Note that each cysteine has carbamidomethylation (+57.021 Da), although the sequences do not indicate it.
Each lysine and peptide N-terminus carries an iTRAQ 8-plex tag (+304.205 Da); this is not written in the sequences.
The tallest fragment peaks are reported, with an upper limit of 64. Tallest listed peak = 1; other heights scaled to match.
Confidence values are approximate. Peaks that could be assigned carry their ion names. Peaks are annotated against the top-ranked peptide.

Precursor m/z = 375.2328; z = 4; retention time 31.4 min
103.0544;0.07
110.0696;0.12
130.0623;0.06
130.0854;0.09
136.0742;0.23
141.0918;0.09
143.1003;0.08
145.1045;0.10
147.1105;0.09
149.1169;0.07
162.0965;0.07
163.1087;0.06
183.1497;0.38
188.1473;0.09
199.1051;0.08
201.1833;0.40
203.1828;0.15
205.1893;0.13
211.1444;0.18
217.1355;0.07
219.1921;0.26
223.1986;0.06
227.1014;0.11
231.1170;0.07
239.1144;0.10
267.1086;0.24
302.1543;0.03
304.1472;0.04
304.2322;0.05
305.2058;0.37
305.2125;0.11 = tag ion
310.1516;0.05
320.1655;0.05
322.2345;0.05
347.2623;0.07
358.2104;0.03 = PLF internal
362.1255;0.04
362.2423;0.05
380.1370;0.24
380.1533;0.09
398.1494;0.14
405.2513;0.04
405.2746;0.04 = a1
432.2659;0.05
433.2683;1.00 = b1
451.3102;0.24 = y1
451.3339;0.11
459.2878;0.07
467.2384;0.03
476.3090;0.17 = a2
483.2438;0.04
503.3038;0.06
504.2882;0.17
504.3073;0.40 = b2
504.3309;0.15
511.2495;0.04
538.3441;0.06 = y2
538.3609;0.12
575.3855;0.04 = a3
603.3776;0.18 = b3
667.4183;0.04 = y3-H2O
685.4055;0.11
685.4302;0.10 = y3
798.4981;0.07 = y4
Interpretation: QAVPLFSK
Confidence: fairly confident
Elemental formula: C56[13C]14H116N16[15N]2O17
Precursor mass error: -10.3 ppm
Share of listed intensity explained: 30%
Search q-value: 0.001
Protein match: Apoptosis inhibitor 5 (API5, A0ABI7ZNT8)
Protein positions: 244-251

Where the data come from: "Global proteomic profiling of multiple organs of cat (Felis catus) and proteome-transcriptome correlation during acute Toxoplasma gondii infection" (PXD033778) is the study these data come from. Sample origin: Felis catus. Experimental condition: time: 7 days post-infection. The proteins had been digested by trypsin. Instrument used: TripleTOF 5600.